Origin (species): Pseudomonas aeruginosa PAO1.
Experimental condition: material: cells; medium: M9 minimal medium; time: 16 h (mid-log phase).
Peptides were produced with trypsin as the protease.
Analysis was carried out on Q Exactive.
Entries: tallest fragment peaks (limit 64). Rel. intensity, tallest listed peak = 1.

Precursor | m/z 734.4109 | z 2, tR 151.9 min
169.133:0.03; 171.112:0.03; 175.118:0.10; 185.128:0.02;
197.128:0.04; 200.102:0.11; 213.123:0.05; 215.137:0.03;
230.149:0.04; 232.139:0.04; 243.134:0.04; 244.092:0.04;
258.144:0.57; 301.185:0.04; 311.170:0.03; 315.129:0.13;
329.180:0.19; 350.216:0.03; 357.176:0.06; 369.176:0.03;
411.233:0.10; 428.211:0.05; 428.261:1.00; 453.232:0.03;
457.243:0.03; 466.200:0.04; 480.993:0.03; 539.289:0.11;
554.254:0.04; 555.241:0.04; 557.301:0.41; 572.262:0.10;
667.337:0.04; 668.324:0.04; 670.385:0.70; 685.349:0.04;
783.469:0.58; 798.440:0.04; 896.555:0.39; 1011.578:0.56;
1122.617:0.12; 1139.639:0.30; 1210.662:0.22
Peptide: SGLAQDLLLEPVGR
How sure: 99%
Modified residues: none
Calculated mass: 1466.8093 Da
Mass error: -1.4 ppm
Bond coverage: 10 of 13
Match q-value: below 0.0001
Source protein: Alginate biosynthesis protein AlgA (pslB, Q9I1N7)
Position in protein: 80-93
Protein's organism: Pseudomonas aeruginosa
Observed mass: 1466.807 Da
Stretches of unproven order: S1-L3, P11-V12
Marked peaks:
- 169.133: internal PV-28
- 171.112: internal GL
- 175.118: y1
- 185.128: internal LA
- 197.128: internal PV
- 200.102: internal AQ
- 215.137: internal LE-28
- 230.149: a3
- 232.139: y2
- 243.134: internal LE
- 244.092: internal QD
- 258.144: b3
- 301.185: a4
- 311.170: b4-18
- 315.129: internal AQD
- 329.180: b4
- 357.176: internal QDL
- 411.233: y4-17
- 428.211: internal LAQD
- 428.261: y4
- 457.243: b5
- 539.289: y5-18
- 554.254: b6-18
- 555.241: b6-17
- 557.301: y5
- 572.262: b6
- 667.337: b7-18
- 668.324: b7-17
- 670.385: y6
- 685.349: b7
- 783.469: y7
- 798.440: b8
- 896.555: y8
- 1011.578: y9
- 1122.617: y10-17
- 1139.639: y10
- 1210.662: y11